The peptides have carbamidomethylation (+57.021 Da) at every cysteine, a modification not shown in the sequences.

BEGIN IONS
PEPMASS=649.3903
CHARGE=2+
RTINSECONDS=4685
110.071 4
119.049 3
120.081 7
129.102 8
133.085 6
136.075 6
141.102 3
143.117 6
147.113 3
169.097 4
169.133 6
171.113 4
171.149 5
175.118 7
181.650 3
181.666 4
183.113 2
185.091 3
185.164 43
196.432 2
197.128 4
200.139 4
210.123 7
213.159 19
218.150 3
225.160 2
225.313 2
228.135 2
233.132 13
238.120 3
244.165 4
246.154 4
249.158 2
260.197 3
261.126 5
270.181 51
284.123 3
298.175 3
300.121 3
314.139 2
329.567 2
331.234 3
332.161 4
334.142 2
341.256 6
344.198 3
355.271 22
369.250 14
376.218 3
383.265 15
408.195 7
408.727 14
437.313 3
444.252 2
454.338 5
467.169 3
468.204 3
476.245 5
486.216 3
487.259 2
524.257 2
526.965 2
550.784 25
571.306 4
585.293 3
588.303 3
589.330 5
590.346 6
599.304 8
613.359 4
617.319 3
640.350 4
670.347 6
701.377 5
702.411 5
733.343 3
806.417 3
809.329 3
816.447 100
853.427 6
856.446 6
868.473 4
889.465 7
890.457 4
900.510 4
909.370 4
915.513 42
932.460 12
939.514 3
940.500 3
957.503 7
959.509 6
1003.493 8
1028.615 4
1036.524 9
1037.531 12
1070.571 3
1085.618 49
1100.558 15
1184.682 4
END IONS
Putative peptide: IVGIVPESTALAK - 0.99
Modifications: none
Elemental formula: C59H104N14O18
Monoisotopic mass: 1296.7653 Da
Bond coverage: 9 of 12
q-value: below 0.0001
Protein: Uncharacterized ABC transporter permease Rv2563 (Rv2563, P9WG15)
Peaks accounted for: y1-H2O+ = 129.10 | int GI-CO = 143.12 | y1+ = 147.11 | int VP-CO = 169.13 | int GI = 171.11 | a2+ = 185.16 | int VP = 197.13 | y2-H2O+ = 200.14 | b2+ = 213.16 | y2+ = 218.15 | b3+ = 270.18 | y3+ = 331.23 | a4+ = 355.27 | int VGIV = 369.25 | b4+ = 383.27 | y8++ = 408.73 | int PESTA = 486.22 | y6+ = 590.35 | int PESTAL = 599.30 | y7-H2O+ = 701.38 | y8+ = 816.45 | y9+ = 915.51 | y11+ = 1085.62 | y12+ = 1184.68
Likely interfering peptide: VVPADDLLTEAR, 2+, precursor 649.85. Ions: y1+ = 175.12 | y2+ = 246.15 | y4+ = 476.25 | y5+ = 589.33 | y6+ = 702.41 | y10+ = 1100.56

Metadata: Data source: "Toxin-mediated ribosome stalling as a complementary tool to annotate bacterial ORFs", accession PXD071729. The sample analysed here came from Mycobacterium tuberculosis H37Rv. Protease for the digest: trypsin. MS instrument: Orbitrap Eclipse.